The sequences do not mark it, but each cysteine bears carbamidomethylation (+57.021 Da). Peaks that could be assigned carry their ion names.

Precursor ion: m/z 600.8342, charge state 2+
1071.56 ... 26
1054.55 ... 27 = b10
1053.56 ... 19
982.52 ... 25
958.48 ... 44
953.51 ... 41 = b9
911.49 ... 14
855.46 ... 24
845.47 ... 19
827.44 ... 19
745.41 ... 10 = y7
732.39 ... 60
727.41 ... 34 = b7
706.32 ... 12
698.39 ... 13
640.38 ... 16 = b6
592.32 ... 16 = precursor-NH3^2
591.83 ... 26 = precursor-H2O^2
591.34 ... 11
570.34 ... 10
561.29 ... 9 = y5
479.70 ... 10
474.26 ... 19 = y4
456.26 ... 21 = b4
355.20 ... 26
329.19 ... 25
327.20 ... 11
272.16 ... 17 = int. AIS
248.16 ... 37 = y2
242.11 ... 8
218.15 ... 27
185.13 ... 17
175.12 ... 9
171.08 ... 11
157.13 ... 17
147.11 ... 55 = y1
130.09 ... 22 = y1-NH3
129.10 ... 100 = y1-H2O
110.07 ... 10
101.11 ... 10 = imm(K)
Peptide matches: {"RALDAISPETK": "99%"}
Modifications: none
Molecular formula: C51H89N15O18
Calculated monoisotopic mass: 1199.6510 Da
Precursor error: +2.4 ppm
Matched intensity: 50%
Bonds covered: 5 of 10
Observed mass: 1199.654 Da
Residues the ladder does not order: R1-D4, A5-I6, P8-E9

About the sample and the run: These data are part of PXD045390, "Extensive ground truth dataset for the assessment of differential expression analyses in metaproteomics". The proteins were cleaved with trypsin. These are HCD spectra acquired on Orbitrap Exploris 480.